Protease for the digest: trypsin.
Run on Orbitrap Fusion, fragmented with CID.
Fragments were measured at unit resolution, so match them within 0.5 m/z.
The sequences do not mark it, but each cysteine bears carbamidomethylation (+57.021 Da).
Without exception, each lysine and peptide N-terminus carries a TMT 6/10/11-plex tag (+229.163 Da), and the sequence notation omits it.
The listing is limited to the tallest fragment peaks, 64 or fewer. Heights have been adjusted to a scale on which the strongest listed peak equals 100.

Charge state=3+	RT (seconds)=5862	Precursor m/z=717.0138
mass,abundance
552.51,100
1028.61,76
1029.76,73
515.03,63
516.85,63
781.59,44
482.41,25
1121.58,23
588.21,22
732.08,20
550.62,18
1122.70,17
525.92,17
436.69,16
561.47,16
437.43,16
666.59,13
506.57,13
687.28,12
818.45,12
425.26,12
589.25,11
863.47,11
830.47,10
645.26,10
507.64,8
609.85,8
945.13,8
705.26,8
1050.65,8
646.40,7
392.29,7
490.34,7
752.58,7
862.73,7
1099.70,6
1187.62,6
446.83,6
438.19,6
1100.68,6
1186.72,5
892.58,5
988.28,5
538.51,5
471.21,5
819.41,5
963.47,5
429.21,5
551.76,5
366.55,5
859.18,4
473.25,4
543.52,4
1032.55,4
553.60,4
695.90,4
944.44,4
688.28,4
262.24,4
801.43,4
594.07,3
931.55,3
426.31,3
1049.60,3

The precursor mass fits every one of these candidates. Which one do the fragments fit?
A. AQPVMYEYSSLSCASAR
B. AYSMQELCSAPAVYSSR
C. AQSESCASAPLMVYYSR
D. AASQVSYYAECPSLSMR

C

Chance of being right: 0.99
Assignments:
552.51  b9-H2O++
1028.61  y8+
515.03  y8++
516.85  b8-H2O++
781.59  b13++
482.41  b7++
1121.58  b9+
588.21  y4+
732.08  b12++
550.62  y9++
1122.70  b9+ 13C
525.92  b8++
561.47  b9++
666.59  b11++
687.28  y5+
818.45  y6+
425.26  y3+
589.25  y4+ 13C
645.26  b4+
609.85  b10++
1050.65  b8+
1099.70  y9+
1186.72  y10+
892.58  b6+
819.41  y6+ 13C
963.47  b7+
429.21  b2+
1032.55  b8-H2O+
944.44  b15++
688.28  y5+ 13C
262.24  y2+
801.43  y6-NH3+
594.07  y10++
931.55  y7+
426.31  y3+ 13C